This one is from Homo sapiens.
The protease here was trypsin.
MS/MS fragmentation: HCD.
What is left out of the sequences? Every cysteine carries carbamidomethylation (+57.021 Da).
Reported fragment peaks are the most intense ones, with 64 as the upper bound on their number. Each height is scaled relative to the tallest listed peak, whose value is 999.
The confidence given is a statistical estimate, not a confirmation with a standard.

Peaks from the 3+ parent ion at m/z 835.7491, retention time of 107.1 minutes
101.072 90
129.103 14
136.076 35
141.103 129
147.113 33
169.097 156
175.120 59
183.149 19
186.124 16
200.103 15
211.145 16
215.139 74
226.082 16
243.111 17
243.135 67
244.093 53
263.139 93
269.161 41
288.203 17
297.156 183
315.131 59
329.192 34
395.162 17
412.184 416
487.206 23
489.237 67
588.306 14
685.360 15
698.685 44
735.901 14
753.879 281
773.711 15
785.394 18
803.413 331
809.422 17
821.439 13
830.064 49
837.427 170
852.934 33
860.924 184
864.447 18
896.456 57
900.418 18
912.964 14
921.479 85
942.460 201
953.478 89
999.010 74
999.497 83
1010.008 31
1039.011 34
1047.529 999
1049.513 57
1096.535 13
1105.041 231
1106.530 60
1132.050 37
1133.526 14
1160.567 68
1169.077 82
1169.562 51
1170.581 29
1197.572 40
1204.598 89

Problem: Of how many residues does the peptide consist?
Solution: 25 amino acid residues.

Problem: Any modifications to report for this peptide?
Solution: None.

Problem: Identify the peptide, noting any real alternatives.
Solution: PAQDPLYDVPNASGGQAGGPQRPGR
Match probability: 99%
Other possibilities: none close

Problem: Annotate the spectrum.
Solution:
101.072 → immonium Q
136.076 → immonium Y
141.103 → a2
169.097 → b2
175.120 → y1
183.149 → PL-CO internal
200.103 → AQ internal
211.145 → PL internal
243.111 → GGQ internal
244.093 → QD internal
269.161 → a3
297.156 → b3
315.131 → AQD internal
329.192 → y3
395.162 → b4-NH3
412.184 → b4
489.237 → DPLY internal
588.306 → PLYDV internal
685.360 → PLYDVP internal
753.879 → y16^2+
785.394 → b7
803.413 → y17^2+
830.064 → prec-NH3^3+
860.924 → y18^2+
900.418 → b8
942.460 → y19^2+
999.010 → y20^2+
1039.011 → y21-NH3^2+
1047.529 → y21^2+
1096.535 → b10
1105.041 → y22^2+
1160.567 → y23-NH3^2+
1169.077 → y23^2+
1204.598 → y24^2+

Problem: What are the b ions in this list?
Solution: b2, b3, b4, b7, b8 and b10.

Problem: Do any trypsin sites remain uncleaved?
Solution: None present.